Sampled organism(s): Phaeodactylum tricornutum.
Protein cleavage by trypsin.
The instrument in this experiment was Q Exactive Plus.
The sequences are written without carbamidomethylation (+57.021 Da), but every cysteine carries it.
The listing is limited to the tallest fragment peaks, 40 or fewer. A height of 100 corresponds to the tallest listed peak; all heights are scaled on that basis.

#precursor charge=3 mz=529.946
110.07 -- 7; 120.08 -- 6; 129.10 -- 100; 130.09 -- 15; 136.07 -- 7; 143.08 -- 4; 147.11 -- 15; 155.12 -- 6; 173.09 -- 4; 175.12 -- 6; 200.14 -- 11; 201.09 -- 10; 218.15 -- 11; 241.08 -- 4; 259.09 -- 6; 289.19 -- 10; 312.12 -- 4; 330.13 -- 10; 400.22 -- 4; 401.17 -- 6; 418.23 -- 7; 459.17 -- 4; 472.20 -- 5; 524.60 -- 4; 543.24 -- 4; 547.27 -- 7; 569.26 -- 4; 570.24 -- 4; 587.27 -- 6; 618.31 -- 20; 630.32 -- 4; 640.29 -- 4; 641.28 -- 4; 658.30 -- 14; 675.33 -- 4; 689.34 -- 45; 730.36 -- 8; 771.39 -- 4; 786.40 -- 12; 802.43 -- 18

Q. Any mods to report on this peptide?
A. The answer is no.

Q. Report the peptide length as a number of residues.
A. 15 amino acid residues.

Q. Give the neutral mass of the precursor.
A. 1586.816 Da, i.e. (m/z − 1.00728) × 3.

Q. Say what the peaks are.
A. 129.10 = y1-H2O, 130.09 = y1-NH3, 143.08 = int(AA), 147.11 = y1, 173.09 = int(AE-CO), 200.14 = b2, 201.09 = int(AE), 218.15 = y2, 241.08 = int(EE-H2O), 259.09 = int(EE), 289.19 = y3, 312.12 = int(AEE-H2O), 330.13 = int(AEE), 400.22 = y4-H2O, 401.17 = int(AAEE), 418.23 = y4, 459.17 = int(AEEE), 547.27 = y5, 569.26 = b5-H2O, 570.24 = b5-NH3, 587.27 = b5, 618.31 = y6, 640.29 = b6-H2O, 641.28 = b6-NH3, 658.30 = b6, 689.34 = y7, 730.36 = y14^2+, 786.40 = b7, 802.43 = y8

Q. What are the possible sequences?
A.
1. KAEEEAKIAAEEAAK, probability 99%

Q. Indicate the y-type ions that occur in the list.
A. y1, y2, y3, y4, y5, y6, y7, y8 and y14.

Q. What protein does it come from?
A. Uncharacterized protein (PHATRDRAFT_42911, B7FQ00), residues 90 to 104.